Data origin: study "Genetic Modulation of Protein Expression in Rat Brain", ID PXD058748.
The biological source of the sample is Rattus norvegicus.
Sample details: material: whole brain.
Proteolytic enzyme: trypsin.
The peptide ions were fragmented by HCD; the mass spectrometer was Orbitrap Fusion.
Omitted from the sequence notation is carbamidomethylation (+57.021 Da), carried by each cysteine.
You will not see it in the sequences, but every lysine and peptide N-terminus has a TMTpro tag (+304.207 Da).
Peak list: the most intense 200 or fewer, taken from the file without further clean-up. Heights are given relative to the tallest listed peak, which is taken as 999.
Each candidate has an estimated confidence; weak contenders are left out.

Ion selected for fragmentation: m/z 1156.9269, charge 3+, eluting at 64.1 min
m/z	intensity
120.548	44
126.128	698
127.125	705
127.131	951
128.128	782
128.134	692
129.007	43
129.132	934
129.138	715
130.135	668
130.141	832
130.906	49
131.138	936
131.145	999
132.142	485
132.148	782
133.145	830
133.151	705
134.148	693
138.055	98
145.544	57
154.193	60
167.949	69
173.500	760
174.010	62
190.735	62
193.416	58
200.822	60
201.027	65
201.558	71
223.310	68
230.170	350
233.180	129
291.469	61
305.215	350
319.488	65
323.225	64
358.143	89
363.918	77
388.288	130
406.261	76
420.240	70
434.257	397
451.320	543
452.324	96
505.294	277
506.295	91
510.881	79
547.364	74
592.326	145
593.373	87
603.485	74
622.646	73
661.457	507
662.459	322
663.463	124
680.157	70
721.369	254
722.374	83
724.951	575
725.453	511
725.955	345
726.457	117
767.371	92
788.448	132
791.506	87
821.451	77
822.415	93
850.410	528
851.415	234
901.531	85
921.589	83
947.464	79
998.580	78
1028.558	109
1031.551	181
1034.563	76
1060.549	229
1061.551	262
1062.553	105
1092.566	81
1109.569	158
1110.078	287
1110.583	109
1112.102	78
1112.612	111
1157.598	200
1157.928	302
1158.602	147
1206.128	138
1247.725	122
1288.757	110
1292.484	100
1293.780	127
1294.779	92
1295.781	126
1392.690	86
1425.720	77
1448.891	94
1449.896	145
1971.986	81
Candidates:
#1 EASEEPLPMETEEEDPKEEPIK	0.90
Modifications: only the fixed ones
Formula: C132[13C]21H245N27[15N]6O54S
Mass error: -2.8 ppm
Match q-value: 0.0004
Protein: Transcription elongation regulator 1 (Tcerg1, A0ABK0LU61)
Taxon: Rattus norvegicus
Precursor neutral mass: 3467.759 Da
Stretches of unproven order: P8-D15, P16-E19, P20-I21
Interpreted peaks: reporter (126.128), reporter (127.125), reporter (127.131), reporter (128.128), reporter (128.134), reporter (129.132), reporter (129.138), reporter (130.135), reporter (130.141), reporter (131.138), reporter (131.145), reporter (132.142), reporter (132.148), reporter (133.145), reporter (133.151), reporter (134.148), whole tag (305.215), internal PME (358.143), a1 (406.261), b1 (434.257), y1 (451.320), y1 iso1 (452.324), b2 (505.294), b2 iso1 (506.295), b3 (592.326), y3 (661.457), y3 iso1 (662.459), y3 iso2 (663.463), b4 (721.369), b4 iso1 (722.374), y7++ (724.951), y7++ iso1 (725.453), y7++ iso2 (725.955), y7++ iso3 (726.457), internal PKEE (788.448), a5 (822.415), b5 (850.410), b5 iso1 (851.415), y5-H2O (901.531), b6 (947.464), internal PKEEPI (998.580), b7 (1060.549), b7 iso1 (1061.551), b7 iso2 (1062.553), y7 (1448.891), y7 iso1 (1449.896)